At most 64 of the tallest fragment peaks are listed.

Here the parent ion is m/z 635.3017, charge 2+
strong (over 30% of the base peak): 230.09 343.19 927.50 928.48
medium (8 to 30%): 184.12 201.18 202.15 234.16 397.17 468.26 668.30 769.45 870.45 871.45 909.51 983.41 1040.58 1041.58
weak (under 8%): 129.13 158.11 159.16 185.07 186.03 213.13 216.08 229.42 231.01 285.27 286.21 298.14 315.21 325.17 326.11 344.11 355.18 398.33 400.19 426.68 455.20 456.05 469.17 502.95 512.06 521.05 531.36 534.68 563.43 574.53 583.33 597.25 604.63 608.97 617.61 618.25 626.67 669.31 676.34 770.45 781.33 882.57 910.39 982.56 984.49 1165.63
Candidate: NDIGTTAEAYSK
Confidence: 99%
Chemical formula: C53H84N14O22 | Theoretical neutral mass: 1268.5885 Da | Error: +0.3 ppm | Bond coverage: 9 of 11 | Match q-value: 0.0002 | Taxon: Ruminiclostridium cellulolyticum
Peak labels: 234.16 y2 +SK, 397.17 y3 +Y, 468.26 y4 +A, 597.25 y5 +E, 668.30 y6 +A, 769.45 y7 +T, 870.45 y8 +T, 927.50 y9 +G, 1040.58 y10 +I, 230.09 b2 +ND, 343.19 b3 +I, 400.19 b4 +G, 129.13 y1-H2O, 216.08 y2-H2O, 909.51 y9-H2O, 213.13 b2-NH3, 325.17 b3-H2O, 326.11 b3-NH3, 202.15 a2, 315.21 a3, 398.33 y3 M+1, 469.17 y4 M+1, 669.31 y6 M+1, 770.45 y7 M+1, 871.45 y8 M+1, 928.48 y9 M+1, 1041.58 y10 M+1

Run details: The peptides come from proteins digested with trypsin. Mass spectrometer: LTQ Orbitrap Elite. Fragmentation method: HCD. Low-resolution MS/MS; allow 0.5 m/z on fragment masses.